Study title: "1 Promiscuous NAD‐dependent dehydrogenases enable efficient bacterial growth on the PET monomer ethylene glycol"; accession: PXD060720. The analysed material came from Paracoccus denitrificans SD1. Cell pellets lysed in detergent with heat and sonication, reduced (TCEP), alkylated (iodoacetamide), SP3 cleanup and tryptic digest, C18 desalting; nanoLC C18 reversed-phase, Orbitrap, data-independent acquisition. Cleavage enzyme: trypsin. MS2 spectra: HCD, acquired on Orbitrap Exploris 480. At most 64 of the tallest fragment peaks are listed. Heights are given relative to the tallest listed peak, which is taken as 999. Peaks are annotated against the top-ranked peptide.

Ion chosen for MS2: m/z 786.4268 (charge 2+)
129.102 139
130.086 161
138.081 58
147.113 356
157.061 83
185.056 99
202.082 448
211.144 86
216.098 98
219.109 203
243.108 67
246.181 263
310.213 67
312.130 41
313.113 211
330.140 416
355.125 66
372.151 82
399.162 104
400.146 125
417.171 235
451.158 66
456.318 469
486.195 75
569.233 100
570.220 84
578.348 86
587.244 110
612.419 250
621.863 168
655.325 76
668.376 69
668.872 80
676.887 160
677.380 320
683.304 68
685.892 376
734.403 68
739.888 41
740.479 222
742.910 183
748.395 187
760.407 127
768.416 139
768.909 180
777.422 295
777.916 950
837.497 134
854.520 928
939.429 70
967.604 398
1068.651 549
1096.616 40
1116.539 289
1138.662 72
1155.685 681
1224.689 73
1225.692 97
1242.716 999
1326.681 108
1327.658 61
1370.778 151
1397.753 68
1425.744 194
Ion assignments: 147.113: y1, 246.181: y2, 456.318: y4, 612.419: y5, 740.479: y6, 854.520: y7, 967.604: y8, 1068.651: y9, 1155.685: y10, 578.348: y10++, 1242.716: y11, 621.863: y11++, 1370.778: y12, 685.892: y12++, 742.910: y13++, 202.082: b2, 330.140: b3, 417.171: b4, 1116.539: b10, 1326.681: b12, 1425.744: b13, 129.102: y1-H2O, 130.086: y1-NH3, 837.497: y7-NH3, 1138.662: y10-NH3, 1225.692: y11-NH3, 676.887: y12-H2O++, 677.380: y12-NH3++, 734.403: y13-NH3++, 185.056: b2-NH3, 312.130: b3-H2O, 313.113: b3-NH3, 399.162: b4-H2O, 400.146: b4-NH3, 486.195: b5-H2O, 587.244: b6-H2O, 655.325: b12-NH3++, 1397.753: a13, 777.422: precursor-H2O++, 777.916: precursor-NH3++, 211.144: int. PL, 216.098: int. QS, 243.108: int. NQ, 310.213: int. PLV
Possible identities: {"SNQSSTINQRPLVK": 0.99}
Elemental formula: C65H114N22O23 | Precursor mass error: -2.3 ppm | Share of listed intensity explained: 86% | Bond coverage: 12 of 13 | Protein's organism: Paracoccus denitrificans | Observed mass: 1570.839 Da | Residues the ladder does not order: P11-L12